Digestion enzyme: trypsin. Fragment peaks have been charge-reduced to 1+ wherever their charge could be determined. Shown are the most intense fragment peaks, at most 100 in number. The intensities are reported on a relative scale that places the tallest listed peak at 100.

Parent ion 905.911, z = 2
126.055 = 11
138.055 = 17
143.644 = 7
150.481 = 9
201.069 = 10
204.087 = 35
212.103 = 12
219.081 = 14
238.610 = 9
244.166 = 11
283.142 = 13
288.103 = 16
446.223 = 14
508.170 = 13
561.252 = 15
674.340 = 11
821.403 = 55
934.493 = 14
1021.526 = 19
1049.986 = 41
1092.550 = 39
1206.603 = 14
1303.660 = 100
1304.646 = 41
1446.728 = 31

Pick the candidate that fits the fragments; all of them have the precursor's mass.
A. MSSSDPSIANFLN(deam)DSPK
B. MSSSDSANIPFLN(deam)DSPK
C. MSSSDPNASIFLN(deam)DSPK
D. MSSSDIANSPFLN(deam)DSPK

C

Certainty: almost certain, 99%
Assignments:
ion	m/z
b2-H2O	201.07
int. PN	212.10
b2	219.08
y2	244.17
int. PNA	283.14
b3-H2O	288.10
y4	446.22
b5	508.17
y5	561.25
y6	674.34
y7	821.40
y8	934.49
y9	1021.53
y10	1092.55
y11	1206.60
y12	1303.66